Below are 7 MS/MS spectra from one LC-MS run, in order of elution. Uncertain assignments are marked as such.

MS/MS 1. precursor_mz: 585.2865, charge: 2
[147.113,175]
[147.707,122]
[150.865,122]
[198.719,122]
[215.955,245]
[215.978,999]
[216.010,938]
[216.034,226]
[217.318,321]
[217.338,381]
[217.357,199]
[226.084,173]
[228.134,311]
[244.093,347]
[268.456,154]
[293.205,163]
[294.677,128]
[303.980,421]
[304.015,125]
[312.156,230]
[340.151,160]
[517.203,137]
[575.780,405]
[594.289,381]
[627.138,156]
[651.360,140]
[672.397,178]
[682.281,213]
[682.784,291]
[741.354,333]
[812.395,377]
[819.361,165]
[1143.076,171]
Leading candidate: QDIAFFDANK as its M+1 isotope (very strong, 99%)
Observed mass: 1168.558 Da (M+1 peak)
Marked peaks: p-H2O++ = 575.78, y_5 = 594.29, y_7 = 812.40, b_2 = 244.09, y_6 = 741.35, y_1 = 147.11, b_2-H2O = 226.08, b_7-H2O = 819.36, b_3-NH3 = 340.15

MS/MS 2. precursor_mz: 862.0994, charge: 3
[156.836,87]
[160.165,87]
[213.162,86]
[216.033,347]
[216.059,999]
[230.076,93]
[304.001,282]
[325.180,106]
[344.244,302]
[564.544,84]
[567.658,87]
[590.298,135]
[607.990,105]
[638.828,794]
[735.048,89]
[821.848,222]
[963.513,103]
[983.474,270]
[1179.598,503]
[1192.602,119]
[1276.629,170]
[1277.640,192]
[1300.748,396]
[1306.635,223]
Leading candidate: NIHLTVADVNDNPPVFQQQNYR as its M+2 isotope (weak, 60%)
Observed mass: 2583.276 Da (M+2 peak)
Marked peaks: y_10++ = 638.83, y_9 = 1179.60, y_7 = 983.47, b_12 = 1306.64, y_10 M+1 = 1277.64, y_10 = 1276.63, y_9++ = 590.30, b_11 = 1192.60, b_9 = 963.51

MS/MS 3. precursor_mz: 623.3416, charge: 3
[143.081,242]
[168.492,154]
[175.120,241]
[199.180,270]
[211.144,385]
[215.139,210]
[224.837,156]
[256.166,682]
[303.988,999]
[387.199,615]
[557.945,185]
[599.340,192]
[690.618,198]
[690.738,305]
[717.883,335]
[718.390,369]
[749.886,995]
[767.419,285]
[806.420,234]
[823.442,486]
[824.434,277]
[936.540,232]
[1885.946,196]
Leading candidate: AALLGGSTM[Oxidation]LISHVLPDR as its M+1 isotope (strong, 90%)
Observed mass: 1867.003 Da (M+1 peak)
Marked peaks: y_14++ = 749.89, b_3 = 256.17, y_3 = 387.20, y_7 = 823.44, internal LP = 211.14, y_14-CH4SO++ M+1 = 718.39, y_14-CH4SO++ = 717.88, b_2 = 143.08, y_1 = 175.12, y_15++ = 806.42

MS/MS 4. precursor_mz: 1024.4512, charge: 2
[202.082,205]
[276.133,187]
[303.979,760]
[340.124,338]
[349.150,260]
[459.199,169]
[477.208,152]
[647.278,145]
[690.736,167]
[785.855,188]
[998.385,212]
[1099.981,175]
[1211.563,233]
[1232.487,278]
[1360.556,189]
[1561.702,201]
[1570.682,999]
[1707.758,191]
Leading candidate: NSFQPLQSFSEEESMMR as its M+1 isotope (strong, 90%)
Observed mass: 2046.888 Da (M+1 peak)
Marked peaks: y_13 = 1570.68, y_10 = 1232.49, b_3 = 349.15, y_8 = 998.39, b_2 = 202.08, y_11 = 1360.56, internal FQ = 276.13, b_4-H2O = 459.20, b_4 = 477.21

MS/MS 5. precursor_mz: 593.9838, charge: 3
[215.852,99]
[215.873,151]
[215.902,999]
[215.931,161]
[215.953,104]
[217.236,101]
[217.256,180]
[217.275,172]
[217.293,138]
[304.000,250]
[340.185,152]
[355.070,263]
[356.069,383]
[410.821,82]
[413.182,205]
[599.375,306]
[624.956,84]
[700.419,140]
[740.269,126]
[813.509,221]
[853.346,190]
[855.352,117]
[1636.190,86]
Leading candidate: M[Oxidation]DPHENILLTPLEIK as its M+1 isotope (strong, 90%)
Observed mass: 1778.930 Da (M+1 peak)
Marked peaks: y_5 = 599.38, y_7 = 813.51, b_7 = 853.35, internal PLE = 340.19, y_6 = 700.42, b_6 = 740.27

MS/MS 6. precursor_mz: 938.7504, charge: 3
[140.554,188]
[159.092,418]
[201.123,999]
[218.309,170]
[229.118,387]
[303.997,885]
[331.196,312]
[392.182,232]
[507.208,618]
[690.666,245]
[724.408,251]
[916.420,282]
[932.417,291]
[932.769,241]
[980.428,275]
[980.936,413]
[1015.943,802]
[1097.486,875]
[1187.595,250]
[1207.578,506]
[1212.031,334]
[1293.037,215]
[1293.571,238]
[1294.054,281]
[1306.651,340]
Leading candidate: DIYDIYAEYEDDEEDRLFSTPSK as its M+1 isotope (strong, 90%)
Observed mass: 2813.229 Da (M+1 peak)
Marked peaks: a_2 = 201.12, y_18++ = 1097.49, y_17++ = 1015.94, b_4 = 507.21, y_16++ M+1 = 980.94, b_2 = 229.12, y_3 = 331.20, p-H2O+++ = 932.42, y_16++ = 980.43, b_3 = 392.18

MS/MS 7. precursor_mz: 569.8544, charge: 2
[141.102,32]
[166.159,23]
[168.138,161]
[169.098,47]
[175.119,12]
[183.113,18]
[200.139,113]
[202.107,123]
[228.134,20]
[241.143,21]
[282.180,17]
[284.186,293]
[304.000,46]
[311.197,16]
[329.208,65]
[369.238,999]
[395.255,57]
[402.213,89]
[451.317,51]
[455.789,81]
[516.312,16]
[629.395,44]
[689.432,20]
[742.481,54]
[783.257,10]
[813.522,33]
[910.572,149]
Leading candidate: NIPAIIEVLR as its M+1 isotope (very strong, 99%)
Observed mass: 1137.694 Da (M+1 peak)
Marked peaks: y_8 = 910.57, a_2 = 200.14, y_8++ = 455.79, y_6 = 742.48, y_5 = 629.40, y_7 = 813.52, b_2 = 228.13, internal IPA = 282.18, y_4 = 516.31, y_1 = 175.12

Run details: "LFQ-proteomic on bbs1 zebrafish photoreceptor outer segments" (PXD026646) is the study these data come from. Derived from Danio rerio. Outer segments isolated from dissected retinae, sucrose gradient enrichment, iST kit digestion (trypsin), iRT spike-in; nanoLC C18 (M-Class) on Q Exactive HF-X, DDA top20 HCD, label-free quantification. Sample details: material: photoreceptor outer segments (retina); genotype: bbs1 knockout; time: adult, 5 months; extract: sucrose gradient enriched outer segments. Proteolytic enzyme: trypsin. Fragmentation mode: HCD.